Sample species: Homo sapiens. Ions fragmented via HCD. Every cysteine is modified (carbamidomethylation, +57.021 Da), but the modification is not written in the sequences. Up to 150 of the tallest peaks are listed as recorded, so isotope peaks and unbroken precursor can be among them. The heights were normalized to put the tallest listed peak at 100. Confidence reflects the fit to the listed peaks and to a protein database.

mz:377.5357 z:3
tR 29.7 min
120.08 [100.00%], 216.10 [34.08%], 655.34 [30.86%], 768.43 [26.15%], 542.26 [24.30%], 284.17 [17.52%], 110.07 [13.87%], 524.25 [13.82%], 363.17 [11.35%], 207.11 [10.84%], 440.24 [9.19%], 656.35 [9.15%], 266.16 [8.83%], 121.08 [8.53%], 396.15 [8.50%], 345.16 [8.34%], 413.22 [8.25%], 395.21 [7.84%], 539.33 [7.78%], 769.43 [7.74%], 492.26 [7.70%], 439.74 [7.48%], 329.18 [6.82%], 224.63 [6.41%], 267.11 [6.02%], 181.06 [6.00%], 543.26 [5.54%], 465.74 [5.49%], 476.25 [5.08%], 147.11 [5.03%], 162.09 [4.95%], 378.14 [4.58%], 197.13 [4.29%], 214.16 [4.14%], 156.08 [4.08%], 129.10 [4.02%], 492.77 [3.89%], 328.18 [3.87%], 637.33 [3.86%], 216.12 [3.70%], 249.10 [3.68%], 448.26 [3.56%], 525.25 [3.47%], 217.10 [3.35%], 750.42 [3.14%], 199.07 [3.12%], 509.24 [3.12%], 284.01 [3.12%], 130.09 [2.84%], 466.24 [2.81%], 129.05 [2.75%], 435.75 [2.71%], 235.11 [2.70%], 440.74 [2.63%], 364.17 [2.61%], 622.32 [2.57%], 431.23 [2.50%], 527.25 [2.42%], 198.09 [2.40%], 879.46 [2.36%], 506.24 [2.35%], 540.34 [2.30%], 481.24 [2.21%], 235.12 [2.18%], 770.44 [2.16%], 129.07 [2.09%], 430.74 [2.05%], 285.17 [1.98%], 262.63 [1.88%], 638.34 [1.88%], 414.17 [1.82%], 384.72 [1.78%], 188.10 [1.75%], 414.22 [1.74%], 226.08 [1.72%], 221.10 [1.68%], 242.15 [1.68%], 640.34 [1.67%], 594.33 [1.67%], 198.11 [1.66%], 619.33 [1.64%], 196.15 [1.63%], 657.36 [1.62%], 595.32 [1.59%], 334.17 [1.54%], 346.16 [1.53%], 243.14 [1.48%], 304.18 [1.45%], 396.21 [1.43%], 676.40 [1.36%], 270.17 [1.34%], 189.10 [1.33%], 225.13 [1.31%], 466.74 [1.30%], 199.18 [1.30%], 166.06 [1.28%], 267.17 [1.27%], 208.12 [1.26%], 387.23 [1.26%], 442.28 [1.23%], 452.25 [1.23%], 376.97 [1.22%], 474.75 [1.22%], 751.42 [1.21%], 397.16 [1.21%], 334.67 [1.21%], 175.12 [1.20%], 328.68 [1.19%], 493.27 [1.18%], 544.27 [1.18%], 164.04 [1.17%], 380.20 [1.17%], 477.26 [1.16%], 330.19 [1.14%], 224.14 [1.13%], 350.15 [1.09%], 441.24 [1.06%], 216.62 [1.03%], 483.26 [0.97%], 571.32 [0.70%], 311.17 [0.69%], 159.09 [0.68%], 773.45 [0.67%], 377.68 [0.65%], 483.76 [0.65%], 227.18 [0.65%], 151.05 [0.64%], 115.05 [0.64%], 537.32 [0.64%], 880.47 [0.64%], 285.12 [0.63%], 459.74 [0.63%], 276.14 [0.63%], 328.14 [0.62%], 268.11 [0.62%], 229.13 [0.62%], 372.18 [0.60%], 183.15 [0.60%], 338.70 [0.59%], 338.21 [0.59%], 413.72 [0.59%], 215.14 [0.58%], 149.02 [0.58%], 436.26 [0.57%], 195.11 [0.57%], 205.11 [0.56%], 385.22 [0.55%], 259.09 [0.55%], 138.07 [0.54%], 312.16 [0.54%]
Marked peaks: 110.07 immonium H | 120.08 immonium F | 121.08 immonium F isotope | 129.10 y1-H2O | 130.09 y1-NH3 | 147.11 y1 | 188.10 internal SQ-CO | 198.09 internal SQ-H2O | 198.11 y3-H2O^2+ | 199.18 internal IL-CO | 207.11 y3^2+ | 214.16 internal QI-CO | 215.14 internal LE-CO | 216.10 internal SQ | 217.10 internal SQ isotope | 227.18 internal IL | 235.11 b2 | 242.15 internal QI | 243.14 internal LE | 249.10 internal EH-H2O | 259.09 internal EE | 262.63 y4-H2O^2+ | 266.16 y2-H2O | 267.11 internal EH | 267.17 y2-H2O isotope | 268.11 internal EH isotope | 284.17 y2 | 285.17 y2 isotope | 311.17 internal SQI-H2O | 328.18 y5^2+ | 328.68 y5^2+ isotope | 329.18 internal SQI | 345.16 b3-H2O | 346.16 b3-H2O isotope | 363.17 b3 | 364.17 b3 isotope | 372.18 internal LEE | 378.14 internal EEH-H2O | 384.72 y6^2+ | 385.22 y6^2+ isotope | 395.21 y3-H2O | 396.15 internal EEH | 396.21 y3-H2O isotope | 397.16 internal EEH isotope | 413.22 y3 | 439.74 y7-H2O^2+ | 440.24 y7-NH3^2+ | 440.74 y7-NH3^2+ isotope | 441.24 y7-NH3^2+ 2nd isotope | 448.26 a4 | 476.25 b4 | 477.26 b4 isotope | 483.26 y8-H2O^2+ | 483.76 y8-H2O^2+ isotope | 492.26 y8^2+ | 492.77 y8^2+ isotope | 493.27 y8^2+ 2nd isotope | 509.24 internal LEEH | 524.25 y4-H2O | 525.25 y4-H2O isotope | 542.26 y4 | 543.26 y4 isotope | 544.27 y4 2nd isotope | 571.32 b5-H2O | 637.33 y5-H2O | 638.34 y5-H2O isotope | 655.34 y5 | 656.35 y5 isotope | 657.36 y5 2nd isotope | 750.42 y6-H2O | 751.42 y6-H2O isotope | 768.43 y6 | 769.43 y6 isotope | 770.44 y6 2nd isotope | 879.46 y7-NH3
Matches:
* FSQILEEHK (confidence 99%)
Calculated monoisotopic mass: 1129.5768 Da
Order not fixed by the main ion series: none